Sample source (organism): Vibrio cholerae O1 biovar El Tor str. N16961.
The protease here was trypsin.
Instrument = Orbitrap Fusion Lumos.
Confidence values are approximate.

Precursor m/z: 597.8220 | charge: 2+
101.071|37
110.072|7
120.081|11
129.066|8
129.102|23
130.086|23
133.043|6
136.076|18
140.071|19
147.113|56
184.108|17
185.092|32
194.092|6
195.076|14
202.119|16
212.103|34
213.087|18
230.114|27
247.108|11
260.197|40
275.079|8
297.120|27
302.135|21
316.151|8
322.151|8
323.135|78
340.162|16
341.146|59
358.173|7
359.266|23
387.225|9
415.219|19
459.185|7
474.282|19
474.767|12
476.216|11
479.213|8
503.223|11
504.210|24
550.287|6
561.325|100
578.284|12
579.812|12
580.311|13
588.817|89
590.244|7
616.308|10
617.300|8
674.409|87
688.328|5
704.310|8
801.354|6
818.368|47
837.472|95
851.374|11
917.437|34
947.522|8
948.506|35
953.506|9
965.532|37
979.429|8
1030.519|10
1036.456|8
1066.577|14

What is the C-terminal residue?
Lysine [K].

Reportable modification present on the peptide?
The answer is no.

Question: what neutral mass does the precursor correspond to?
In daltons, 1193.629, from (m/z − 1.00728) × 2.

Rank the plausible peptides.
QTQYLSDVIK, 99%

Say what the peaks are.
147.113  y1+
260.197  y2+
359.266  y3+
561.325  y5+
674.409  y6+
837.472  y7+
965.532  y8+
1066.577  y9+
230.114  b2+
358.173  b3+
129.102  y1-H2O+
130.086  y1-NH3+
947.522  y8-H2O+
948.506  y8-NH3+
212.103  b2-H2O+
213.087  b2-NH3+
340.162  b3-H2O+
341.146  b3-NH3+
503.223  b4-H2O+
504.210  b4-NH3+
616.308  b5-H2O+
617.300  b5-NH3+
818.368  b7-H2O+
917.437  b8-H2O+
1030.519  b9-H2O+
101.071  a1+
202.119  a2+
588.817  prec-H2O++
302.135  internal-SDV
316.151  internal-LSD
415.219  internal-LSDV
479.213  internal-YLSD
136.076  Imm-Y
Likely also present: C(cam)GGAFYC(cam)SFK, charge 2, m/z 598.75; its peaks: b3+ 275.079, y5+ 704.310, y6+ 851.374, y8+ 979.429, y9+ 1036.456